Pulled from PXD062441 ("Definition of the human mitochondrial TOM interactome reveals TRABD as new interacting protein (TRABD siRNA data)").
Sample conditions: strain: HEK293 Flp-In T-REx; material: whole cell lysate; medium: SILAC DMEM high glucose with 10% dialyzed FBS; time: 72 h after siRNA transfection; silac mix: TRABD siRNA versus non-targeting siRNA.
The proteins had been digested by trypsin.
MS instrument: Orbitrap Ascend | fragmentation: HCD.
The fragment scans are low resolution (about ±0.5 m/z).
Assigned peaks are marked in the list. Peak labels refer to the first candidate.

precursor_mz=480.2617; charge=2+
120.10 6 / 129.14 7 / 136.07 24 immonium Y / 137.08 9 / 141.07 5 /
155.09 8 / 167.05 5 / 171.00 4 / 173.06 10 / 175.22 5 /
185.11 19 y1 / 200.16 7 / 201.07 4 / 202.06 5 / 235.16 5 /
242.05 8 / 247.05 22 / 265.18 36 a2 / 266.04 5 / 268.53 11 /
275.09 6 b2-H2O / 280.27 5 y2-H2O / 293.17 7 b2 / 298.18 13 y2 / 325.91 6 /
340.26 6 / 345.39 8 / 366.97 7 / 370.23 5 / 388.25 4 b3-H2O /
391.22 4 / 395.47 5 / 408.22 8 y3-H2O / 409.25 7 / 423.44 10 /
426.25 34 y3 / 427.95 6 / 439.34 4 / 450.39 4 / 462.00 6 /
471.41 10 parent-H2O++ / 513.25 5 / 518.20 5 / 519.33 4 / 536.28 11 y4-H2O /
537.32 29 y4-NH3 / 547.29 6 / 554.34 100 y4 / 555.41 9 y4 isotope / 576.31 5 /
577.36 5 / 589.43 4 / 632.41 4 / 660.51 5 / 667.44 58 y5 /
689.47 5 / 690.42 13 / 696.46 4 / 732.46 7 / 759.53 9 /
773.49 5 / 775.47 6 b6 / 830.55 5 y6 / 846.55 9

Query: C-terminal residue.
Arginine [R].

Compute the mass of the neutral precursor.
(m/z − 1.00728) × 2 = 958.509 Da.

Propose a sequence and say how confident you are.
1. EYIQQLR(+10.01) (confident, 98%)

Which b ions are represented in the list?
b2 and b6.

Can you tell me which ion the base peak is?
The peak at m/z 554.34 is y4: the last 4 residues (QQLR), charge 1+.

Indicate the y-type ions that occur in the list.
y1, y2, y3, y4, y5 and y6.